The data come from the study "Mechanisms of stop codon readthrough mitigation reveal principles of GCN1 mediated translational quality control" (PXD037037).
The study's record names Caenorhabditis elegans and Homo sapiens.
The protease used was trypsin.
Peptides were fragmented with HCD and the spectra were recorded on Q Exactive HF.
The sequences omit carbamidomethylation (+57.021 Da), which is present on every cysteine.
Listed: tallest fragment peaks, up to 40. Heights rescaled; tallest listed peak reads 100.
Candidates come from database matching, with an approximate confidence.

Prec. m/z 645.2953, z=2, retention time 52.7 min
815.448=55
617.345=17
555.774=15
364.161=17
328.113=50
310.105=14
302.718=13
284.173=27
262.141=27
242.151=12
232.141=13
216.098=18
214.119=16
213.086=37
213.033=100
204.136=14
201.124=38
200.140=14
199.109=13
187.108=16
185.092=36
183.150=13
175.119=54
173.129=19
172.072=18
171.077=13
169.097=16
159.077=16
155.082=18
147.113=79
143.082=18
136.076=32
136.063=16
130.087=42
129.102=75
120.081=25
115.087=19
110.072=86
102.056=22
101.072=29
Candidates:
1. DPDM[Oxidation]PTVSFHK	confident
PTMs: oxidation on M4
Molecular formula: C56H84N14O19S
Precursor error: +0.2 ppm
Intensity explained: 55%
Cleavages seen: 6 of 10
Species: Caenorhabditis elegans
Measured neutral mass: 1288.576 Da
Peak assignments: 147.113 is y1, 284.173 is y2, 617.345 is y5, 815.448 is y7, 213.086 is b2, 328.113 is b3, 129.102 is y1-H2O, 130.087 is y1-NH3, 310.105 is b3-H2O, 185.092 is a2, 169.097 is internal VS-H2O, 173.129 is internal TV-CO, 187.108 is internal VS, 199.109 is internal PT, 201.124 is internal TV, 110.072 is immonium H, 120.081 is immonium F